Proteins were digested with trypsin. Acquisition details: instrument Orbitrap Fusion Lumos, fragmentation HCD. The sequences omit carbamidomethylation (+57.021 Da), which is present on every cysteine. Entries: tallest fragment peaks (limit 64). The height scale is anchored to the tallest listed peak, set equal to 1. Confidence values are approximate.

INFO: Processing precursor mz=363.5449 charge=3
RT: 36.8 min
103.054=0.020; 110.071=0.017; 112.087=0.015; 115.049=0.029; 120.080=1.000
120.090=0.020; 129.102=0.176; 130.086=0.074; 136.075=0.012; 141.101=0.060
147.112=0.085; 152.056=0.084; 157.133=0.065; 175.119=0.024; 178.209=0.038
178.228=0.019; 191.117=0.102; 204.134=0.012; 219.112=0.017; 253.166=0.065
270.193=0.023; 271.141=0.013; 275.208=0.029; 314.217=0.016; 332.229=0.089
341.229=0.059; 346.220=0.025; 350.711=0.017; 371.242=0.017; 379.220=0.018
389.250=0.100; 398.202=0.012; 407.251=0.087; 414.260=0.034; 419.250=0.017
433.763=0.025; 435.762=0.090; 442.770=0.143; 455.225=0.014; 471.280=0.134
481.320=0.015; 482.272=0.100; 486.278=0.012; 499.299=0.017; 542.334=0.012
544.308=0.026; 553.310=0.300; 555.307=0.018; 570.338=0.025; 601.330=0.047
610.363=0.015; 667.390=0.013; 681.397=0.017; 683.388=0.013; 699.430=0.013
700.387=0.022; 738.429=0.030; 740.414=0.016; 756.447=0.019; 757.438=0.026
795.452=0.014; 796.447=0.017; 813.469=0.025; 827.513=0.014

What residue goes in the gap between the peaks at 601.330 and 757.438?
Measured gap 156.108 versus residue mass 156.101: a match to arginine (R).

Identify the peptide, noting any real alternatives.
1. FAIRPDK(gg)K 99%

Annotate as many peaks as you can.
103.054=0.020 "unassigned"; 110.071=0.017 "unassigned"; 112.087=0.015 "immonium R-NH3"; 115.049=0.029 "unassigned"; 120.080=1.000 "immonium F"
120.090=0.020 "unassigned"; 129.102=0.176 "y(1)-H2O"; 130.086=0.074 "y(1)-NH3"; 136.075=0.012 "unassigned"; 141.101=0.060 "unassigned"
147.112=0.085 "y(1)"; 152.056=0.084 "unassigned"; 157.133=0.065 "unassigned"; 175.119=0.024 "unassigned"; 178.209=0.038 "unassigned"
178.228=0.019 "unassigned"; 191.117=0.102 "a(2)"; 204.134=0.012 "unassigned"; 219.112=0.017 "b(2)"; 253.166=0.065 "unassigned"
270.193=0.023 "int IR"; 271.141=0.013 "unassigned"; 275.208=0.029 "unassigned"; 314.217=0.016 "unassigned"; 332.229=0.089 "unassigned"
341.229=0.059 "int AIR"; 346.220=0.025 "unassigned"; 350.711=0.017 "unassigned"; 371.242=0.017 "y(2)-H2O"; 379.220=0.018 "y(5)²⁺"
389.250=0.100 "y(2)"; 398.202=0.012 "unassigned"; 407.251=0.087 "unassigned"; 414.260=0.034 "unassigned"; 419.250=0.017 "unassigned"
433.763=0.025 "unassigned"; 435.762=0.090 "y(6)²⁺"; 442.770=0.143 "unassigned"; 455.225=0.014 "int PDK(gg)"; 471.280=0.134 "y(7)²⁺"
481.320=0.015 "unassigned"; 482.272=0.100 "int IRPD"; 486.278=0.012 "unassigned"; 499.299=0.017 "unassigned"; 542.334=0.012 "unassigned"
544.308=0.026 "unassigned"; 553.310=0.300 "unassigned"; 555.307=0.018 "unassigned"; 570.338=0.025 "unassigned"; 601.330=0.047 "y(4)"
610.363=0.015 "unassigned"; 667.390=0.013 "unassigned"; 681.397=0.017 "unassigned"; 683.388=0.013 "unassigned"; 699.430=0.013 "unassigned"
700.387=0.022 "unassigned"; 738.429=0.030 "unassigned"; 740.414=0.016 "unassigned"; 756.447=0.019 "unassigned"; 757.438=0.026 "y(5)"
795.452=0.014 "unassigned"; 796.447=0.017 "unassigned"; 813.469=0.025 "unassigned"; 827.513=0.014 "unassigned"

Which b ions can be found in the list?
b2.

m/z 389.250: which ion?
The ion at m/z 389.250 is y(2), corresponding to the last 2 residues (KK), charge 1+.

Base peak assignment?
mz=120.080; ion=immonium F; description=the immonium ion of phenylalanine

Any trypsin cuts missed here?
No, none.